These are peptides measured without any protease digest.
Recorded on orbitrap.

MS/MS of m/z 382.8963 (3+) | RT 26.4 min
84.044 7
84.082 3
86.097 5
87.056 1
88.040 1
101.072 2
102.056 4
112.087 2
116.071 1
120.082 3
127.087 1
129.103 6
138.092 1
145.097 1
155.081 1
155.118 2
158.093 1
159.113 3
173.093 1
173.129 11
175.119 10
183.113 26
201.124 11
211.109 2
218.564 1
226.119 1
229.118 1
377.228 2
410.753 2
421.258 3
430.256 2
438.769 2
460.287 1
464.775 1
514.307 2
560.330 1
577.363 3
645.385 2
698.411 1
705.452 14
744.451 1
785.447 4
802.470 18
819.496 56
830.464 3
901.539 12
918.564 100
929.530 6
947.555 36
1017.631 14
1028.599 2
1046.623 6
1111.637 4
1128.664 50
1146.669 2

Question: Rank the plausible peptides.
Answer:
1. EVVNKRFVR, 99%

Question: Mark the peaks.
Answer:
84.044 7 immonium E-H2O
84.082 3 immonium K-NH3
86.097 5 ?
87.056 1 immonium N
88.040 1 ?
101.072 2 ?
102.056 4 a1
112.087 2 immonium R-NH3
116.071 1 ?
120.082 3 immonium F
127.087 1 ?
129.103 6 ?
138.092 1 ?
145.097 1 ?
155.081 1 ?
155.118 2 ?
158.093 1 y1-NH3
159.113 3 ?
173.093 1 ?
173.129 11 ?
175.119 10 y1
183.113 26 ?
201.124 11 a2
211.109 2 b2-H2O
218.564 1 ?
226.119 1 ?
229.118 1 b2
377.228 2 ?
410.753 2 ?
421.258 3 y3
430.256 2 ?
438.769 2 ?
460.287 1 ?
464.775 1 ?
514.307 2 ?
560.330 1 y4-NH3
577.363 3 y4
645.385 2 ?
698.411 1 ?
705.452 14 y5
744.451 1 ?
785.447 4 ?
802.470 18 y6-NH3
819.496 56 y6
830.464 3 ?
901.539 12 y7-NH3
918.564 100 y7
929.530 6 ?
947.555 36 ?
1017.631 14 y8
1028.599 2 ?
1046.623 6 ?
1111.637 4 ?
1128.664 50 ?
1146.669 2 p

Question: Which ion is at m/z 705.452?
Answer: m/z 705.452 is labelled y5, which refers to the last 5 residues (KRFVR), charge 1+.

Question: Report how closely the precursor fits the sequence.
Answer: The theoretical m/z is 382.8963, which gives an error of +0.1 ppm.

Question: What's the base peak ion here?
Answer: The peak at m/z 918.564 comes from y7, that is, the last 7 residues (VNKRFVR), charge 1+.